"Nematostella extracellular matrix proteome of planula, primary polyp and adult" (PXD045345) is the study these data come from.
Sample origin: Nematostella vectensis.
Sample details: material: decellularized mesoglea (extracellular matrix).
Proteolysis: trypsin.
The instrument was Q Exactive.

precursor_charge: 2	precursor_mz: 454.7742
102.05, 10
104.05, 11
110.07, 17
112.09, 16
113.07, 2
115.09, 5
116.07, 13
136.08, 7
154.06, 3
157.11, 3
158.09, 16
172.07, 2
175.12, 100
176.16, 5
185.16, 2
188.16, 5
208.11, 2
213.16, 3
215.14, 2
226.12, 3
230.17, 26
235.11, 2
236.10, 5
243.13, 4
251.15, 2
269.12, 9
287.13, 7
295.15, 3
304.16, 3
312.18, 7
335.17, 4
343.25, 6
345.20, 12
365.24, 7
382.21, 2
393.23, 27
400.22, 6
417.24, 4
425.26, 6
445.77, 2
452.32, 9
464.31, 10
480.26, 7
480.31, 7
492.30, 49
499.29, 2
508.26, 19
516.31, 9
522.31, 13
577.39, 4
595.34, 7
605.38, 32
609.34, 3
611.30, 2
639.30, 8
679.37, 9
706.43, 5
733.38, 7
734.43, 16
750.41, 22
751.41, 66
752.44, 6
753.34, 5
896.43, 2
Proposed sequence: HRVVIER
Est. probability: 55%
Other possibilities: HRVVEIR (5%)
The peaks leave doubt about the order of one residue pair.
Matched peaks (best match): Imm-E = 102.05; Imm-H = 110.07; Imm-R-NH3 = 112.09; y_1-H2O+ = 157.11; y_1-NH3+ = 158.09; y_1+ = 175.12; internal-VI-CO = 185.16; internal-VI = 213.16; internal-IE-CO = 215.14; internal-IE = 243.13; y_2-NH3+ = 287.13; y_2+ = 304.16; a_3+ = 365.24; b_3+ = 393.23; y_3-NH3+ = 400.22; y_3+ = 417.24; p-H2O++ = 445.77; a_4+ = 464.31; b_4+ = 492.30; y_4-NH3+ = 499.29; y_4+ = 516.31; a_5+ = 577.39; b_5+ = 605.38; a_6+ = 706.43; b_6+ = 734.43